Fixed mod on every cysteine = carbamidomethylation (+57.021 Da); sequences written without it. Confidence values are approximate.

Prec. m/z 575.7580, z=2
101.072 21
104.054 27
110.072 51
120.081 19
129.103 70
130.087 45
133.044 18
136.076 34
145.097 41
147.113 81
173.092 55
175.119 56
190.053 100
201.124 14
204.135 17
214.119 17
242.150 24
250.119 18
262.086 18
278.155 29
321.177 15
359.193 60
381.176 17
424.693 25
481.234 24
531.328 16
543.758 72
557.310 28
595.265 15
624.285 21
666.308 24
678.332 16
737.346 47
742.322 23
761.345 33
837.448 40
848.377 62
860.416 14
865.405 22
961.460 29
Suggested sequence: (+42.01)-M(+15.99)LSHNTMMK, secure
Mods: acetylation on the N-terminus and oxidation on M1
Chemical formula: C46H79N13O15S3
Monoisotopic mass: 1149.4981 Da
Precursor error: +2.9 ppm
Explained intensity: 53%
Bond coverage: 7 of 8
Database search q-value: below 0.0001
From protein: Myozenin-2 (MYOZ2, Q9NPC6)
Peak annotations:
101.072 21 n/a
104.054 27 immonium M
110.072 51 immonium H
120.081 19 n/a
129.103 70 y1-H2O
130.087 45 y1-NH3
133.044 18 n/a
136.076 34 n/a
145.097 41 n/a
147.113 81 y1
173.092 55 n/a
175.119 56 n/a
190.053 100 b1
201.124 14 internal LS
204.135 17 n/a
214.119 17 n/a
242.150 24 n/a
250.119 18 n/a
262.086 18 n/a
278.155 29 y2
321.177 15 n/a
359.193 60 n/a
381.176 17 y6(2+)
424.693 25 y7(2+)
481.234 24 y8(2+)
531.328 16 n/a
543.758 72 precursor-CH4SO(2+)
557.310 28 n/a
595.265 15 n/a
624.285 21 y5
666.308 24 n/a
678.332 16 n/a
737.346 47 n/a
742.322 23 b6
761.345 33 y6
837.448 40 n/a
848.377 62 y7
860.416 14 n/a
865.405 22 n/a
961.460 29 y8

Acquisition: The sample was prepared from Homo sapiens. Left ventricular myocardial biopsies from patients with aortic valve stenosis, mitral valve regurgitation and healthy donor hearts were profiled by label-free proteomics to find disease- and sex-specific protein changes. Individual samples were measured on an Orbitrap Fusion, and a pooled reference peptide mix from all groups was measured on a Q Exactive HF-X. Sample details: run type: pooled QC; method: Q Exactive HF-X, label-free data-dependent acquisition, unfractionated. Proteolytic enzyme: trypsin. The peptide ions were fragmented by HCD.